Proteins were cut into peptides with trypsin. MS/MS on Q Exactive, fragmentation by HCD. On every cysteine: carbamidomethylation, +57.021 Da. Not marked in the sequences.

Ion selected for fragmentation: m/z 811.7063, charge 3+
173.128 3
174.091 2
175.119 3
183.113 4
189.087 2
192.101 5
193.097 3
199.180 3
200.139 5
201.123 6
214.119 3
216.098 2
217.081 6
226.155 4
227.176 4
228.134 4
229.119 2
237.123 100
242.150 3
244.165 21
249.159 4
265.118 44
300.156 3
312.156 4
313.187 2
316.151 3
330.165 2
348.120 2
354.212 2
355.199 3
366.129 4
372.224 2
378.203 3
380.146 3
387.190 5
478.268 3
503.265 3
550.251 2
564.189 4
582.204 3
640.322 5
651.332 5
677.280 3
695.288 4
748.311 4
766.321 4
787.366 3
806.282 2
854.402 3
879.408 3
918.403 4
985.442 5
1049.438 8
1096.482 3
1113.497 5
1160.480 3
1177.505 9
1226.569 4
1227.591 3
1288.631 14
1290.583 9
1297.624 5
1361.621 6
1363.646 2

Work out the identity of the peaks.
* 173.128 = internal IS-CO
* 183.113 = internal IS-H2O
* 189.087 = internal SE-CO
* 201.123 = internal IS
* 217.081 = internal SE
* 226.155 = y2-H2O
* 229.119 = internal DL
* 237.123 = a2
* 242.150 = internal IQ
* 244.165 = y2
* 265.118 = b2
* 300.156 = internal DLA
* 312.156 = y5-NH3^2
* 313.187 = internal AIQ
* 316.151 = internal SDL
* 330.165 = internal ISE
* 348.120 = internal YSD-H2O
* 354.212 = y3-H2O
* 355.199 = y3-NH3
* 366.129 = internal YSD
* 372.224 = y3
* 378.203 = b3
* 380.146 = internal SEY
* 387.190 = internal SDLA
* 503.265 = y4
* 640.322 = y5
* 787.366 = y6
* 854.402 = y7-CH4SO
* 918.403 = y7
* 985.442 = y8-CH4SO
* 1049.438 = y8
* 1113.497 = y9-CH4SO
* 1160.480 = y9-NH3
* 1177.505 = y9
* 1290.583 = y10
* 1297.624 = y11-CH4SO
* 1361.621 = y11

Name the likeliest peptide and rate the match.
1) TYISEYSDLAIQMMM[Oxidation]HMQPK (prob. 90%)
2) TYISEYSDLAIQMM[Oxidation]MHMQPK (prob. 10%)
The site of the modification is ambiguous.

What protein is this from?
Prosaposin (PSAP, A0A674HJJ5), residues 266 to 285.

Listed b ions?
b2 and b3.

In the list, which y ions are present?
y2, y3, y4, y5, y6, y7, y8, y9, y10 and y11.